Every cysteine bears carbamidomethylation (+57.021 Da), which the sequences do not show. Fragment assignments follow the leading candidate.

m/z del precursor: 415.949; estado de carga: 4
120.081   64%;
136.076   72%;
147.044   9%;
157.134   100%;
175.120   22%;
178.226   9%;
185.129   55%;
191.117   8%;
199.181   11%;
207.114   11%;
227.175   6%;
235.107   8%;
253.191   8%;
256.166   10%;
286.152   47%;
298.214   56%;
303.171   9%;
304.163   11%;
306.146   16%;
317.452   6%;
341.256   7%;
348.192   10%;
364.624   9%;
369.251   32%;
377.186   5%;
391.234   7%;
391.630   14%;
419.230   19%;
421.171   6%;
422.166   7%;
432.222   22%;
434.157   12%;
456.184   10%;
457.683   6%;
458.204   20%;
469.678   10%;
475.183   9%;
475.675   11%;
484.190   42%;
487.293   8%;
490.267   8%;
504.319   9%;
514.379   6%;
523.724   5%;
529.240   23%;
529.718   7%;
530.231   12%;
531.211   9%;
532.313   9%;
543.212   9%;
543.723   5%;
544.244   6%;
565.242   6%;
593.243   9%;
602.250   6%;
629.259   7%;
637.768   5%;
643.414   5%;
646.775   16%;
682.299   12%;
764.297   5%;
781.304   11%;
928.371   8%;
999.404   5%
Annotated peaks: no assignments
Best hit: unknown

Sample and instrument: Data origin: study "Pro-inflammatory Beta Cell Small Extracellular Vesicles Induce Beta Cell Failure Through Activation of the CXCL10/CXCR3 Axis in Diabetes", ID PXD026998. The sample originates from Mus musculus. Recorded for this sample: strain: MIN6; material: small extracellular vesicles from beta cells; treatment: pro-inflammatory cytokines. Digestion of the proteins employed trypsin. The spectra come from Orbitrap Fusion Lumos, and fragmentation was by HCD.